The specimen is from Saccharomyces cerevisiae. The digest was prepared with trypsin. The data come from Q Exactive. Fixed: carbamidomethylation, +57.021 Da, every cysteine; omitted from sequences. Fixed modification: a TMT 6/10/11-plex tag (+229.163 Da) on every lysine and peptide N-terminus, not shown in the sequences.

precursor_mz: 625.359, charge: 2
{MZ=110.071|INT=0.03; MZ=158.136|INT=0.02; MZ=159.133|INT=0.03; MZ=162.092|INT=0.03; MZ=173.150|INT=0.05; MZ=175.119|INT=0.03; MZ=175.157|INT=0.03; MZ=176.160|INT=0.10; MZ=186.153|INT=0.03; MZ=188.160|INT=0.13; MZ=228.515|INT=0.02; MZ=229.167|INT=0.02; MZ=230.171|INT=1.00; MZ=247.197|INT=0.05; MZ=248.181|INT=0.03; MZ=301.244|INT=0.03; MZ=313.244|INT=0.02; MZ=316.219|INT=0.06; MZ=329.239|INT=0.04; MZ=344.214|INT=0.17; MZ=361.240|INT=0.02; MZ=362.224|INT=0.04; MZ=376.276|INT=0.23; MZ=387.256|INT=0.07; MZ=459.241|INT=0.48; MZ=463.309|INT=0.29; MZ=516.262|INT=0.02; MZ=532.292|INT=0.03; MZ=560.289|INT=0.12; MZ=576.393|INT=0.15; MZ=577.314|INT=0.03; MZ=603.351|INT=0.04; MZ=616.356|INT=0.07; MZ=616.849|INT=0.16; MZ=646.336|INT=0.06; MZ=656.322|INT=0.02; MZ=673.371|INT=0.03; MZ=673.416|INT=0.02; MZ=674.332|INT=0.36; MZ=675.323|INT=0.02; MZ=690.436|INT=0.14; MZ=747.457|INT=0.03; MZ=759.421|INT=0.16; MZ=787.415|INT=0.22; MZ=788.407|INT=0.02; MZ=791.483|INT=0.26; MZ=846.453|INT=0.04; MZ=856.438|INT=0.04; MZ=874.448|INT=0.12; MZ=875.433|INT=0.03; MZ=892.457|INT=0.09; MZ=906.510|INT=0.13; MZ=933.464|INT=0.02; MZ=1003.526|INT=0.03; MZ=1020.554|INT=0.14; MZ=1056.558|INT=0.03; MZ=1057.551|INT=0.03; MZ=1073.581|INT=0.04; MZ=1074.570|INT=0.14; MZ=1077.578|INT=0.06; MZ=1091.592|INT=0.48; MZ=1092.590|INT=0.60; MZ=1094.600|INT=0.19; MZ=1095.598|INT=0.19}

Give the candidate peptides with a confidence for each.
NDTNLSK
Estimated confidence: 99%

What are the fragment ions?
230.171 → cleaved tag
459.241 → b2
674.332 → b4
463.309 → y2
791.483 → y5
376.276 → y1
787.415 → b5
344.214 → b1
759.421 → a5
616.849 → parent-NH3²⁺
576.393 → y3
690.436 → y4
906.510 → y6
560.289 → b3
874.448 → b6
616.356 → parent-H2O²⁺
316.219 → a1
646.336 → a4
856.438 → b6-H2O
846.453 → a6
532.292 → a3
673.416 → y4-NH3
656.322 → b4-H2O

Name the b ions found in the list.
b1, b2, b3, b4, b5 and b6.

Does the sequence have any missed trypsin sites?
Missed cleavages: none.

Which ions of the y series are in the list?
y1, y2, y3, y4, y5 and y6.